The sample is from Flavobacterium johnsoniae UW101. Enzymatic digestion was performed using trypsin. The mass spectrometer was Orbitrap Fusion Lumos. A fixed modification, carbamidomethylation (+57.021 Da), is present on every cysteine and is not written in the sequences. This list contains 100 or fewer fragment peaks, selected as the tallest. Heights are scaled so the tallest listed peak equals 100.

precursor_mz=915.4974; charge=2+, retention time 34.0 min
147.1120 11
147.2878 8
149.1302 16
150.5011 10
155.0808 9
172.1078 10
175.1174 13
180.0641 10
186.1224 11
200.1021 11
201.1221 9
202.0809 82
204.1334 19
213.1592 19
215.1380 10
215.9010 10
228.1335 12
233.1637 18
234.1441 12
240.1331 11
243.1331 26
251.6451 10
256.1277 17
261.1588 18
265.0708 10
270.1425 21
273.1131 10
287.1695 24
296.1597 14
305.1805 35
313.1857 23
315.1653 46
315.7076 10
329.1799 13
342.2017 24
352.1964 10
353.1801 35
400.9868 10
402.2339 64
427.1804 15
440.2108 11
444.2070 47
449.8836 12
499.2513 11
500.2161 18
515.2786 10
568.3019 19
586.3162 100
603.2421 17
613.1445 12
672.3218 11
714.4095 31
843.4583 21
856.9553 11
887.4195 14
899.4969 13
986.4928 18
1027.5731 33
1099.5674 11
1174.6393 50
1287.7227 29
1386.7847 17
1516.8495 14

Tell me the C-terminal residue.
Lysine (K)

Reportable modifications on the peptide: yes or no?
Negative.

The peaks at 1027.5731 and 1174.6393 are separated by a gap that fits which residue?
Difference 147.0662, in line with phenylalanine (F) (residue mass 147.0684).

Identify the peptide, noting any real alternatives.
SNIEVLFIAEKPSPASK, probability 0.99

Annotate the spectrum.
{"586.3162": "y(6)", "202.0809": "b(2)", "402.2339": "y(4)", "1174.6393": "y(11)", "444.2070": "b(4)", "315.1653": "b(3)", "353.1801": "internal-PSPA", "305.1805": "y(3)", "1027.5731": "y(10)", "714.4095": "y(7)", "1287.7227": "y(12)", "243.1331": "internal-IE", "342.2017": "internal-IEV", "287.1695": "a(3)", "313.1857": "internal-KPS", "843.4583": "y(8)", "213.1592": "internal-VL", "568.3019": "y(6)-H2O", "261.1588": "internal-LF", "233.1637": "internal-LF-CO", "1386.7847": "y(13)", "256.1277": "internal-SPA", "427.1804": "b(4)-NH3", "329.1799": "internal-AEK", "234.1441": "y(2)", "228.1335": "internal-NI", "1099.5674": "b(10)-NH3", "147.1120": "y(1)", "440.2108": "internal-PSPAS", "215.1380": "internal-IE-CO"}

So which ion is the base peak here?
Ion: y(6). m/z: 586.3162. Corresponds to the last 6 residues (PSPASK), charge 1+.